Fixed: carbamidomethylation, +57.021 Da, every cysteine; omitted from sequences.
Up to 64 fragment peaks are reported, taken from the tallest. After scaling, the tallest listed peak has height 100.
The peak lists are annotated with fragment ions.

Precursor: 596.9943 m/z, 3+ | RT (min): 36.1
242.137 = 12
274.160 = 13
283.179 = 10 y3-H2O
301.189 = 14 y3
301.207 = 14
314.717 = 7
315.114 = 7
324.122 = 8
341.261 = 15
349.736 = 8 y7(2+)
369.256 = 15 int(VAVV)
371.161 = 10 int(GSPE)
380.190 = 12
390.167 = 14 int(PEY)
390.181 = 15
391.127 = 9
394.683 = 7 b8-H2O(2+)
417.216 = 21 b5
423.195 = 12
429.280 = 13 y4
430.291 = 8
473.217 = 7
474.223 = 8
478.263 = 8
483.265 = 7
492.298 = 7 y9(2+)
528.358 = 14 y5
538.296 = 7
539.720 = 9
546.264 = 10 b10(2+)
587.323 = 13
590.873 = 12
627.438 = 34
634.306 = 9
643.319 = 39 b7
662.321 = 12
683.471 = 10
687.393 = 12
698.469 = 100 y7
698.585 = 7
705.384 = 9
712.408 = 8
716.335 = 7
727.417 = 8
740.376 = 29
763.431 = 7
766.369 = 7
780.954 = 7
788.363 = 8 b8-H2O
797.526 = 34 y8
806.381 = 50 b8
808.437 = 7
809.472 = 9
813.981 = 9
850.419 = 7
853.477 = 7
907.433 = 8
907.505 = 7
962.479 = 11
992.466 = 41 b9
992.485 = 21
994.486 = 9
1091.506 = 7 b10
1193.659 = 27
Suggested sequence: SGKGSPEYWVAVVKPGK (90%)
Mods: none
Formula: C83H129N21O23
Calculated monoisotopic mass: 1787.9570 Da
Mass error: +2.3 ppm
Matched intensity: 46%
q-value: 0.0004
Protein: Large ribosomal subunit protein uL16c (rpl16, P56793)
Neutral mass: 1787.961 Da
Specificity: one end was not made by the enzyme

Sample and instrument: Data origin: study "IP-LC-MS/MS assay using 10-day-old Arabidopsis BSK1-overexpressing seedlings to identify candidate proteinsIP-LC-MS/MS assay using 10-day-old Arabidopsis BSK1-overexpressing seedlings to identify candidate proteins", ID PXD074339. Sample species: Arabidopsis thaliana. Sample details: material: seedlings; time: 10 days; extract: anti-GFP immunoprecipitation. The protein sample was treated with trypsin for digestion. Spectra were recorded on timsTOF Pro using CID fragmentation.